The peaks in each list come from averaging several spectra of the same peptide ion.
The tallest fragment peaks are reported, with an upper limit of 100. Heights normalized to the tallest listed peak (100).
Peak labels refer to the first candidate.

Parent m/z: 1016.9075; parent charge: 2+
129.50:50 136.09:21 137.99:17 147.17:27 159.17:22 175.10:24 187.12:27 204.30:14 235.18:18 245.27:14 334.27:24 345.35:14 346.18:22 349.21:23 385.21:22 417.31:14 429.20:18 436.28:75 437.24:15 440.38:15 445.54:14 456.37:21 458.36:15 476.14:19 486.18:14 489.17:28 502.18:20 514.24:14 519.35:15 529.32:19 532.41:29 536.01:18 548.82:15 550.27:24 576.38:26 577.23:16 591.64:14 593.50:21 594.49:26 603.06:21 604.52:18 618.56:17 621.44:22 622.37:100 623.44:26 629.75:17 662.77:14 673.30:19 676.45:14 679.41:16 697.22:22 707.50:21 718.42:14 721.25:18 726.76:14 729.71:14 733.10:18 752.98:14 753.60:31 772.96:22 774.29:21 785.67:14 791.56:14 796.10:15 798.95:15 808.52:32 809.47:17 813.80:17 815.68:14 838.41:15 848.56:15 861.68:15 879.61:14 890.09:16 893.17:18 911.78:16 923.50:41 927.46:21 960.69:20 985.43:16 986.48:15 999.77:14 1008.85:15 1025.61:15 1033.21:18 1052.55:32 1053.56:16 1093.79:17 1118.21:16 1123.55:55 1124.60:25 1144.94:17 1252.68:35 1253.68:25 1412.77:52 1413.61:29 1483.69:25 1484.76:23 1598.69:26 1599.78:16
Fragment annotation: y1 +K at 147.17, y3 +SD at 349.21, y4 +S at 436.28, y5 +W at 622.37, y7 +SV at 808.52, y8 +D at 923.50, y9 +E at 1052.55, y10 +A at 1123.55, y11 +E at 1252.68, y12 +C[Carbamidomethyl] at 1412.77, y13 +A at 1483.69, y14 +D at 1598.69, b2 +AD at 187.12, b3 +F at 334.27, b5 +TD at 550.27, b6 +A at 621.44, b4-H2O at 417.31, y4 13C at 437.24, y5 13C at 623.44, y7 13C at 809.47, y9 13C at 1053.56, y10 13C at 1124.60, y11 13C at 1253.68, y12 13C at 1413.61, y13 13C at 1484.76, y14 13C at 1599.78
Potential peptides:
  ADFTDAC[Carbamidomethyl]EAEDSVWSSDK (high)
PTMs: carbamidomethylation on C7
Molecular formula: C84H121N21O36S
Theoretical neutral mass: 2031.8004 Da
Bonds covered: 14 of 17

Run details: Sample origin: Zea mays. Dissociation method: HCD. MS2 resolution: low (0.5 m/z tolerance).